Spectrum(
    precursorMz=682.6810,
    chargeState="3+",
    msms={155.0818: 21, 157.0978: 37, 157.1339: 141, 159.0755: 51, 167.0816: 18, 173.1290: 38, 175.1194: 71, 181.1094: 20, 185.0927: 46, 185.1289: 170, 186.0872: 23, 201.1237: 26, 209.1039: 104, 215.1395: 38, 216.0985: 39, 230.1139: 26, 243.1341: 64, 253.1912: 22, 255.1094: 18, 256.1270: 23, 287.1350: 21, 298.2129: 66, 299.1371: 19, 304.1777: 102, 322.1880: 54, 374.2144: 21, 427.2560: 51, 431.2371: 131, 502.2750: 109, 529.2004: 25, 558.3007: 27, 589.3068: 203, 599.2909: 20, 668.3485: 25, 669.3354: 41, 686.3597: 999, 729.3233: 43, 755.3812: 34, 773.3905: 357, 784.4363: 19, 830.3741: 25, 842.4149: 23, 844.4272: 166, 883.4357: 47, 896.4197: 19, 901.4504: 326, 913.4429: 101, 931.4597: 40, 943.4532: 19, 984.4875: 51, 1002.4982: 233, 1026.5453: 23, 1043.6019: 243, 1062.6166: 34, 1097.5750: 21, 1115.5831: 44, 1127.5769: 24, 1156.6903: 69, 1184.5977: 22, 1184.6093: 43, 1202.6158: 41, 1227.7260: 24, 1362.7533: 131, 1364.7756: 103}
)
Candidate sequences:
1) ALIEMTNASLTGASPSAGGAAR, 99%
Modifications: none
Mass error: +0.0 ppm
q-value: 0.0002
Species: Streptomyces rimosus
Precursor neutral mass: 2045.021 Da
Peak identities:
157.0978: internal-SP-CO
157.1339: a2
159.0755: internal-AS
167.0816: internal-SP-H2O
173.1290: internal-SL-CO
175.1194: y1
185.0927: internal-SP
185.1289: b2
186.0872: internal-NA
201.1237: internal-SL
215.1395: internal-LT
216.0985: internal-TN
230.1139: internal-TGA
243.1341: internal-IE
287.1350: internal-TNA
298.2129: b3
374.2144: y4
427.2560: b4
431.2371: y5
502.2750: y6
558.3007: b5
589.3068: y7
668.3485: y8-H2O
669.3354: y8-NH3
686.3597: y8
755.3812: b7-H2O
773.3905: b7
844.4272: b8
883.4357: y11-H2O
901.4504: y11
913.4429: b9-H2O
931.4597: b9
984.4875: y12-H2O
1002.4982: y12
1097.5750: y13-H2O
1115.5831: y13
1127.5769: b11-H2O
1184.5977: b12-H2O
1202.6158: b12

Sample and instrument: Source species: Streptomyces rimosus subsp. rimosus. Sample conditions: material: cells. The proteins had been digested by trypsin. Spectra were acquired on Q Exactive HF. Peaks come from MaxQuant's processed lists, in which most multiply charged fragments are given as 1+.